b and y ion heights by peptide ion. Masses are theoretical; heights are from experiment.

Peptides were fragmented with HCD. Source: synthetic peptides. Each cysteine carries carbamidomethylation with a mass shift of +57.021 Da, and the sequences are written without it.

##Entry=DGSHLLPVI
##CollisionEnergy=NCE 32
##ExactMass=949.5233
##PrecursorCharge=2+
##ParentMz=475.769
|ProductMz|Relative intensity [%]|annotation|
|:-:|:-:|:-:|
|132.102|62|y1|
|328.223|9|y3|
|360.687|22|b7 2+|
|397.147|17|b4|
|510.231|55|b5|
|623.315|100|b6|
|720.367|20|b7|
|819.436|13|b8|

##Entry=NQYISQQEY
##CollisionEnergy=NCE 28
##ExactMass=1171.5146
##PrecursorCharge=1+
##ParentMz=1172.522
|ProductMz|Relative intensity [%]|annotation|
|:-:|:-:|:-:|
|182.081|4|y1|
|243.109|54|b2|
|311.124|3|y2|
|406.172|100|b3|
|439.182|13|y3|
|519.256|33|b4|
|567.241|6|y4|
|606.288|9|b5|
|654.273|10|y5|
|734.347|7|b6|
|767.357|7|y6|
|862.405|10|b7|
|930.420|5|y7|
|991.448|8|b8|
|1058.479|1|y8|

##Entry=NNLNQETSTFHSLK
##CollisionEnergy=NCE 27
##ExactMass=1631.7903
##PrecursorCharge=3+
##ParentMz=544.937
|ProductMz|Relative intensity [%]|annotation|
|:-:|:-:|:-:|
|147.113|13|y1|
|229.093|69|b2|
|242.648|2|y4 2+|
|260.197|6|y2|
|316.182|5|y5 2+|
|342.177|21|b3|
|347.229|17|y3|
|366.706|10|y6 2+|
|410.222|15|y7 2+|
|456.220|4|b4|
|460.745|19|y8 2+|
|484.288|18|y4|
|525.267|12|y9 2+|
|584.279|9|b5|
|589.296|25|y10 2+|
|631.356|16|y5|
|646.318|100|y11 2+|
|702.859|86|y12 2+|
|713.321|6|b6|
|732.404|21|y6|
|759.881|23|y13 2+|
|819.436|37|y7|
|920.484|41|y8|
|1049.526|31|y9|
|1177.585|6|y10|

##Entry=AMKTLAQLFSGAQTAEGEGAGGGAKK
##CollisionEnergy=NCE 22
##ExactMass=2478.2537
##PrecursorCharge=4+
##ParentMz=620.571
|ProductMz|Relative intensity [%]|annotation|
|:-:|:-:|:-:|
|147.113|1|y1|
|203.085|4|b2|
|294.677|1|y7 2+|
|308.678|1|b6 2+|
|323.188|1|y8 2+|
|331.180|2|b3|
|372.707|19|b7 2+|
|420.877|1|y14 3+|
|429.249|24|b8 2+|
|432.228|1|b4|
|444.557|1|y15 3+|
|463.564|1|y16 3+|
|492.574|10|y17 3+|
|502.784|10|b9 2+|
|516.259|3|y12 2+|
|517.309|1|y6|
|541.597|22|y18 3+|
|545.312|3|b5|
|546.299|9|b10 2+|
|566.783|5|y13 2+|
|574.810|1|b11 2+|
|579.292|6|y19 3+|
|610.329|1|b12 2+|
|621.978|3|y20 3+|
|630.813|8|y14 2+|
|645.368|1|y8|
|645.657|2|y21 3+|
|666.331|8|y15 2+|
|674.358|1|b13 2+|
|694.842|48|y16 2+|
|717.034|1|y23 3+|
|724.882|1|b14 2+|
|738.358|100|y17 2+|
|744.407|24|b7|
|759.733|8|y24 3+|
|760.401|8|b15 2+|
|811.892|59|y18 2+|
|831.432|1|y10|
|857.491|18|b8|
|868.434|16|y19 2+|
|932.463|1|y20 2+|
|960.474|1|y11|
|1004.560|2|b9|
|1031.512|1|y12|

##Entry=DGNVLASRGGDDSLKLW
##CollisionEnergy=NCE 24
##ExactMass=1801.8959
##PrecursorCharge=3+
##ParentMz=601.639
|ProductMz|Relative intensity [%]|annotation|
|:-:|:-:|:-:|
|173.056|3|b2|
|205.097|3|y1|
|287.099|32|b3|
|318.181|4|y2|
|386.167|17|b4|
|407.214|1|b8 2+|
|446.276|1|y3|
|499.251|5|b5|
|559.360|1|y4|
|570.288|2|b6|
|573.799|2|y10 2+|
|617.315|17|y11 2+|
|622.779|1|b13 2+|
|646.392|2|y5|
|652.833|68|y12 2+|
|709.375|100|y13 2+|
|743.368|1|b15 2+|
|758.910|19|y14 2+|
|761.419|1|y6|
|799.910|1|b16 2+|
|815.931|2|y15 2+|
|844.442|1|y16 2+|
|876.446|1|y7|
|990.489|1|y9|